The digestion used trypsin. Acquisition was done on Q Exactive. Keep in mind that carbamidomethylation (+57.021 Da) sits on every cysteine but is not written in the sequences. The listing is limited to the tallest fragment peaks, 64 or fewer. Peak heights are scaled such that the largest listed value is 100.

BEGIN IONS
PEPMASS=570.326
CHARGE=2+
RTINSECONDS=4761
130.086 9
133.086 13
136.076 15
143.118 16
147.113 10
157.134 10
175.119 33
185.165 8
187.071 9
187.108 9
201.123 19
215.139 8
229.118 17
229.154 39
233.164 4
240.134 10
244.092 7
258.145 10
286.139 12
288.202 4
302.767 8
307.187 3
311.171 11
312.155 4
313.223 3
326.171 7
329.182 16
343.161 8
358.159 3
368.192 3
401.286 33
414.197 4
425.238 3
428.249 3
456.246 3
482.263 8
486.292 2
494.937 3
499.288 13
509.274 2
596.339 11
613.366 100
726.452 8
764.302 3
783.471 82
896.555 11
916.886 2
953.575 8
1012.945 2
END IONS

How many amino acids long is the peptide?
Number of residues: 11.

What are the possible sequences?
{"ADGLGIPDLLR": "secure, 99%"}

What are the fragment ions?
175.119,y1+
187.071,b2+
201.123,DL-CO internal
229.118,DL internal
244.092,b3+
286.139,DGL internal
288.202,y2+
307.187,y5++
326.171,IPD internal
343.161,DGLG internal
401.286,y3+
414.197,b5+
499.288,y4-NH3+
509.274,b6-H2O+
596.339,y5-NH3+
613.366,y5+
726.452,y6+
783.471,y7+
896.555,y8+
953.575,y9+